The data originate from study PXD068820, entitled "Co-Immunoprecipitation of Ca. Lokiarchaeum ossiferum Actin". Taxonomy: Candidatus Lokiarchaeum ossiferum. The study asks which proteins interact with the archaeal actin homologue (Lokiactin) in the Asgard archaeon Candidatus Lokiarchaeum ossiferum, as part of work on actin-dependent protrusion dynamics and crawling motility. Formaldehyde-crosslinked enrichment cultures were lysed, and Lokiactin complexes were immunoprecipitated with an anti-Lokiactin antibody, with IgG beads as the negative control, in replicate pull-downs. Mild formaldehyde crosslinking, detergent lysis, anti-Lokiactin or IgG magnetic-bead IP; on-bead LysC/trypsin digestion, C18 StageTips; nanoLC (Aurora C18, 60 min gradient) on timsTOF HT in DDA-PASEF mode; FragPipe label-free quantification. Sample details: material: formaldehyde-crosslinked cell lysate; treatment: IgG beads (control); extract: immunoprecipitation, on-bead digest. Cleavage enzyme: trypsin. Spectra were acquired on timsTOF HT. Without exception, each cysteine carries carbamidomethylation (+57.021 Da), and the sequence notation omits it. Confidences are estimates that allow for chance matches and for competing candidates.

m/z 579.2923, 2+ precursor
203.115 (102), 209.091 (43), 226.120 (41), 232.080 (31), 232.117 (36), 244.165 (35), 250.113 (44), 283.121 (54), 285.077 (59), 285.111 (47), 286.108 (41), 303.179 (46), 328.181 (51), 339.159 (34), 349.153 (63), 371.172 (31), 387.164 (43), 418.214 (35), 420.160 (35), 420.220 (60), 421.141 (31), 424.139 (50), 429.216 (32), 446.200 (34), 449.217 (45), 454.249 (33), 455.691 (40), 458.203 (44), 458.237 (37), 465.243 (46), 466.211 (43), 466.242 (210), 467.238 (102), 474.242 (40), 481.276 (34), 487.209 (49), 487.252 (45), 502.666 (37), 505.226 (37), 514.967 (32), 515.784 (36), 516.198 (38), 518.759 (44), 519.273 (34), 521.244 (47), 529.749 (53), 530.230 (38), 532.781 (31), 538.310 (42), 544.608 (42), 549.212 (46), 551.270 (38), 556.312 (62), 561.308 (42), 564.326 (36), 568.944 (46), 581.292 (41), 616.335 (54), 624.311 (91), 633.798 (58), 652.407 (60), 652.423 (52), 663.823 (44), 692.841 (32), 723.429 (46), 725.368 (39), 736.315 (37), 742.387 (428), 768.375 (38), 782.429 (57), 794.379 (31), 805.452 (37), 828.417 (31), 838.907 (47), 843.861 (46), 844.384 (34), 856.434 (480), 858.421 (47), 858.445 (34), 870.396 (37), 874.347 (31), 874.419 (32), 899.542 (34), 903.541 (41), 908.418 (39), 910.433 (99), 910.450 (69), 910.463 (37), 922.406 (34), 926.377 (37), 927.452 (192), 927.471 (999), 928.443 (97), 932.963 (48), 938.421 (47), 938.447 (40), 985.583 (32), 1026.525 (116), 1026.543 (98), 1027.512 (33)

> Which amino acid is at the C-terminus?
Arginine [R].

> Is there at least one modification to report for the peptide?
No, none to report.

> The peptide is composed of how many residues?
Peptide length = 9 residues.

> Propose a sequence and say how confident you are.
MVANYLYQR
P(correct): 99%

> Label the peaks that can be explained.
* 303.179 = y2
* 466.242 = y3
* 742.387 = y5
* 856.434 = y6
* 927.471 = y7
* 1026.543 = y8
* 449.217 = y3-NH3
* 725.368 = y5-NH3
* 910.450 = y7-NH3
* 349.153 = internal-ANY

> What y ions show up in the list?
y2, y3, y5, y6, y7 and y8.

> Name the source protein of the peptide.
proteasome endopeptidase complex (NEF87_002449, A0ABY6HRM8), residues 92 to 100.